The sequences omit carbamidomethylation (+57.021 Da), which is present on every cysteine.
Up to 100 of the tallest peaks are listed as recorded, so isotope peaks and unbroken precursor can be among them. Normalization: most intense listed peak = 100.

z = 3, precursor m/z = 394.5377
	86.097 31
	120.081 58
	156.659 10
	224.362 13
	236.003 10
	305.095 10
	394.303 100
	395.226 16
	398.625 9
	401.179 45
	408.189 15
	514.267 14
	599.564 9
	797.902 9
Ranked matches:
* REDIFICTK - probable
Modified residues: only the fixed ones
Chemical formula: C51H84N14O16S
Precursor mass error: +0.2 ppm
Explained intensity: 47%
Cleavages seen: 3 of 8
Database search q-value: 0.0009
Protein: NADP-dependent oxidoreductase domain-containing protein (SMACR_05610, A0A8S8ZPD0)
Peak annotations: 86.097 [immonium L/I]; 120.081 [immonium F]; 401.179 [b_3]; 408.189 [y_3]; 514.267 [b_4]

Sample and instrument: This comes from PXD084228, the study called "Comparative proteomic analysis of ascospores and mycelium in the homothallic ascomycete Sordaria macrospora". The analysed material came from Sordaria macrospora. Experimental condition: genotype: wild type; medium: SWG medium. Protein digestion was performed with trypsin. The instrument was Q Exactive HF, and the fragmentation method was HCD.